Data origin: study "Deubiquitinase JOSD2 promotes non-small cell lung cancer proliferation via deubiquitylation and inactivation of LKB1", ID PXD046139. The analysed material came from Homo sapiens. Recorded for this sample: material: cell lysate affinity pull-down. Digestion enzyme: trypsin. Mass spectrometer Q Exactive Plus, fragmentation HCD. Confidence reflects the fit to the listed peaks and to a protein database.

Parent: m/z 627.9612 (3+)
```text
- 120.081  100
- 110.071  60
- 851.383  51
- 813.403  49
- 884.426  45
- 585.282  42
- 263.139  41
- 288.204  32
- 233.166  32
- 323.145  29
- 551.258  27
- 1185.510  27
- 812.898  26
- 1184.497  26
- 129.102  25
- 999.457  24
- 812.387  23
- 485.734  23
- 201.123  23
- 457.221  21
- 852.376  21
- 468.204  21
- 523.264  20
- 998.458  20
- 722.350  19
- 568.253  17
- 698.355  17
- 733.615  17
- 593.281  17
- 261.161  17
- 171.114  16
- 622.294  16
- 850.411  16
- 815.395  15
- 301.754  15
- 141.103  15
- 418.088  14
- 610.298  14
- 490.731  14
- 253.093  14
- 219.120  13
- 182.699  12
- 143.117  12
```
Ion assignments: 263.139 (y2) | 457.221 (y4) | 585.282 (y5) | 698.355 (y6) | 813.403 (y7) | 884.426 (y8) | 171.114 (b2) | 468.204 (b4) | 851.383 (b8) | 998.458 (b9) | 1184.497 (b11) | 568.253 (y5-NH3) | 490.731 (b9-H2O++) | 143.117 (a2) | 622.294 (prec-NH3+++) | 323.145 (internal QGH) | 110.071 (immonium H) | 120.081 (immonium F) | 999.457 (b9 M+1) | 1185.510 (b11 M+1)
Candidate: LGC[+57.0215]HPQTGFADIQGHPF
P(correct): 99%
Chemical formula: C84H120N24O24S; Calculated monoisotopic mass: 1880.8628 Da; Precursor error: -0.5 ppm; Backbone bonds with an ion: 9 of 16; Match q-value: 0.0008; Source protein: Protein kinase C iota type (PRKCI, P41743); Position in protein: 505-521; Species: Homo sapiens